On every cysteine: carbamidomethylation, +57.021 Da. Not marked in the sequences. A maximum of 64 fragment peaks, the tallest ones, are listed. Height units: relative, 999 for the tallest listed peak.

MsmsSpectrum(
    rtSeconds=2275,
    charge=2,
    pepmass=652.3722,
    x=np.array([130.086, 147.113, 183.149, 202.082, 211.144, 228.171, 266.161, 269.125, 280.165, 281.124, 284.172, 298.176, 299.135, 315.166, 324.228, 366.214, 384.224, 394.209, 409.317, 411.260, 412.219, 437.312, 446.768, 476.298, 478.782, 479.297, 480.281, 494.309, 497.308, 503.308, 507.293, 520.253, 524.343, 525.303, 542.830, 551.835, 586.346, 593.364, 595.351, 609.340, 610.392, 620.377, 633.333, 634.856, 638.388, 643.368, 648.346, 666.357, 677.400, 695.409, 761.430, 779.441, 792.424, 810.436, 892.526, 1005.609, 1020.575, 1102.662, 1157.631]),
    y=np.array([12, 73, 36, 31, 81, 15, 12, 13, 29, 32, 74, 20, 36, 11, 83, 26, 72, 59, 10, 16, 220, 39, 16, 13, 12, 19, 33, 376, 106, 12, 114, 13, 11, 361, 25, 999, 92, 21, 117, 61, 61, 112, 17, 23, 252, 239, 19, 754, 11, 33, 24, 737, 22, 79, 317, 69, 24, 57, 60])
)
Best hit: GGSPLILGDPLHK, confident
Modifications: none | Calculated mass: 1302.7296 Da | Error: +0.2 ppm | Explained intensity: 96% | Observed mass: 1302.730 Da
Fragment matches: y_1 = 147.113 | y_2 = 284.172 | y_4 = 494.309 | y_5 = 609.340 | y_6 = 666.357 | y_7 = 779.441 | y_8 = 892.526 | y_8^2 = 446.768 | y_9 = 1005.609 | y_9^2 = 503.308 | y_10 = 1102.662 | y_10^2 = 551.835 | y_11^2 = 595.351 | b_3 = 202.082 | b_4 = 299.135 | b_5 = 412.219 | b_6 = 525.303 | b_7 = 638.388 | b_8 = 695.409 | b_9 = 810.436 | b_11 = 1020.575 | b_12 = 1157.631 | y_1-NH3 = 130.086 | y_2-H2O = 266.161 | y_4-H2O = 476.298 | y_6-H2O = 648.346 | y_7-H2O = 761.430 | y_10-H2O^2 = 542.830 | y_11-H2O^2 = 586.346 | b_4-H2O = 281.124 | b_5-H2O = 394.209 | b_6-H2O = 507.293 | b_7-H2O = 620.377 | b_8-H2O = 677.400 | b_9-H2O = 792.424 | a_5 = 384.224 | a_6 = 497.308 | a_7 = 610.392 | parent-H2O^2 = 643.368 | PL-CO internal = 183.149 | PL internal = 211.144 | SPL-H2O internal = 280.165 | SPL internal = 298.176 | PLI internal = 324.228 | SPLI internal = 411.260 | PLIL internal = 437.312

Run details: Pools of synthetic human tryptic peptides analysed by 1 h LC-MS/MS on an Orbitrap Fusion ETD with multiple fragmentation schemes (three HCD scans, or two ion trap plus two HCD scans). Peptides were fragmented with HCD. No biological sample was used; the peptides were synthesised.